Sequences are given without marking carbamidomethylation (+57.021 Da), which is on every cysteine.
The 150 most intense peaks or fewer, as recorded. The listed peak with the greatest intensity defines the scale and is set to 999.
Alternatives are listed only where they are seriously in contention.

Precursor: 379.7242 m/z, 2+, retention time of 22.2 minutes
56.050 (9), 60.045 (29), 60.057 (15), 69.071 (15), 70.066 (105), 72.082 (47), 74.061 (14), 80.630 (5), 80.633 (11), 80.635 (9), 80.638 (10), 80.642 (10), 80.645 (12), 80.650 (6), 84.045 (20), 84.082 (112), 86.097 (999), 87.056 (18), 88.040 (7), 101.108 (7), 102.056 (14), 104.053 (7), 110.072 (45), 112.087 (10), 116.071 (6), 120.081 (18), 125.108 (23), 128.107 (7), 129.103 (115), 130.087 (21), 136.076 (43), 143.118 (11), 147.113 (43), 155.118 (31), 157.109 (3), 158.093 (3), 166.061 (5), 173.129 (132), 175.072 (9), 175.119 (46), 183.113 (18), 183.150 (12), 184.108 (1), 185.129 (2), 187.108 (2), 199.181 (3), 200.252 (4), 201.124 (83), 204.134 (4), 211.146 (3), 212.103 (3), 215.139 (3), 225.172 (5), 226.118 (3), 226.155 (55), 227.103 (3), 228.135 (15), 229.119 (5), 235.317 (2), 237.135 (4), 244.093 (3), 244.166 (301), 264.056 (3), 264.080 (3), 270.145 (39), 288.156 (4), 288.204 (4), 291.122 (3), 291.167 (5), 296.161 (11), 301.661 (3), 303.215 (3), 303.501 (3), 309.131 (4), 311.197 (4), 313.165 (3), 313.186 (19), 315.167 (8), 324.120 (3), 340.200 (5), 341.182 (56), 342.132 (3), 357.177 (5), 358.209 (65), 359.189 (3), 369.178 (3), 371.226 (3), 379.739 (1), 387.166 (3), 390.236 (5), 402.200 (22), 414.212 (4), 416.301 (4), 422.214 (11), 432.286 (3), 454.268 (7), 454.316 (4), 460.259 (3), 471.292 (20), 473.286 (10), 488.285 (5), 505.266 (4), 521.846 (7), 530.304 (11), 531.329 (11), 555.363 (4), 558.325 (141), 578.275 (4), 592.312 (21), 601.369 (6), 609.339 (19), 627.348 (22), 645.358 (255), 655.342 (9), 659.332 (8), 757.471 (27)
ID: LSSLNPK (0.99)
Intensity explained: 77%
Bonds covered: 6 of 6
Order not shown by the fragments: none
Peak identities: 60.045 is imm S | 70.066 is imm P | 84.082 is imm K-NH3 | 86.097 is imm L/I | 87.056 is imm N | 101.108 is imm K | 129.103 is y1-H2O | 130.087 is y1-NH3 | 147.113 is y1 | 173.129 is a2 | 175.072 is SS internal | 183.113 is b2-H2O | 184.108 is NP-CO internal | 201.124 is b2 | 212.103 is NP internal | 226.155 is y2-H2O | 228.135 is LN internal | 244.166 is y2 | 270.145 is b3-H2O | 288.156 is b3 | 315.167 is SLN internal | 340.200 is y3-H2O | 341.182 is y3-NH3 | 358.209 is y3 | 402.200 is SSLN internal | 454.268 is y4-NH3 | 471.292 is y4 | 558.325 is y5 | 627.348 is y6-H2O | 645.358 is y6

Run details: Organism: Schistosoma mansoni. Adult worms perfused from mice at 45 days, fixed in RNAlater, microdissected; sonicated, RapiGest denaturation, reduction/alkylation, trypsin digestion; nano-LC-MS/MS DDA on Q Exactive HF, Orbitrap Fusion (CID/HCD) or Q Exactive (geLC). The sample: material: esophageal fragment; time: adult, 45 days after mouse infection. Protein digestion was performed with trypsin.